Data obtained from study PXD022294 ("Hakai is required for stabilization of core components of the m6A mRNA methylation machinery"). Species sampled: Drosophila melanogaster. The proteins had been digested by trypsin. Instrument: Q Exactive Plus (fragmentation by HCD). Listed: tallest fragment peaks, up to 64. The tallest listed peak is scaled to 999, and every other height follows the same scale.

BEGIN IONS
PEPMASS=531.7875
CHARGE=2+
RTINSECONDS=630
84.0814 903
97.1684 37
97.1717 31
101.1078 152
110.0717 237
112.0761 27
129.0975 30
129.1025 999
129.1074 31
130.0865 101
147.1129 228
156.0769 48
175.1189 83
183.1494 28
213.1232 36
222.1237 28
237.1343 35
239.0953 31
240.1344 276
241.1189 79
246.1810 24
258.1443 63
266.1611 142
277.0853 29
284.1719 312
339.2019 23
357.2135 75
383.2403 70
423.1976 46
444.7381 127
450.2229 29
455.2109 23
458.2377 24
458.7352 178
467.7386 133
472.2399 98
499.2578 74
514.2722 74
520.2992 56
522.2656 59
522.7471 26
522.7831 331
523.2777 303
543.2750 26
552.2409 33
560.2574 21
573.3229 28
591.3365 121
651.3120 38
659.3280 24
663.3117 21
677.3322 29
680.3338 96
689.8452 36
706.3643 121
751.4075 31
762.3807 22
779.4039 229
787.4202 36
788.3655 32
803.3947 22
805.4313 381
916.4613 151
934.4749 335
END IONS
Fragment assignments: y1 147.1129; y2 284.1719; y3 383.2403; y4 520.2992; y5 591.3365; y6 706.3643; y7 805.4313; y8 934.4749; y8++ 467.7386; b2 258.1443; b3 357.2135; b4 472.2399; b5 543.2750; b6 680.3338; b7 779.4039; b8 916.4613; b8++ 458.7352; y1-H2O 129.1025; y1-NH3 130.0865; y2-H2O 266.1611; y7-H2O 787.4202; b2-H2O 240.1344; b2-NH3 241.1189; b3-H2O 339.2019; b4-NH3 455.2109; b6-NH3 663.3117; b7-NH3 762.3807; b8-NH3++ 450.2229; a1 101.1078; a7 751.4075; precursor-H2O++ 522.7831; precursor-NH3++ 523.2777; internal HV 237.1343; internal VDAH 423.1976; K-NH3 immonium 84.0814; H immonium 110.0717
Match: KEVDAHVHK, firm
Chemical formula: C46H75N15O14; Theoretical neutral mass: 1061.5618 Da; Precursor mass error: -1.3 ppm; Bonds covered: 8 of 8; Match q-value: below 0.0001; Protein: E3 SUMO-protein ligase RanBP2 (Nup358, A0A0B4K7J2); Position in protein: 6-14; Protein's organism: Drosophila melanogaster; Residues whose order the peaks leave open: none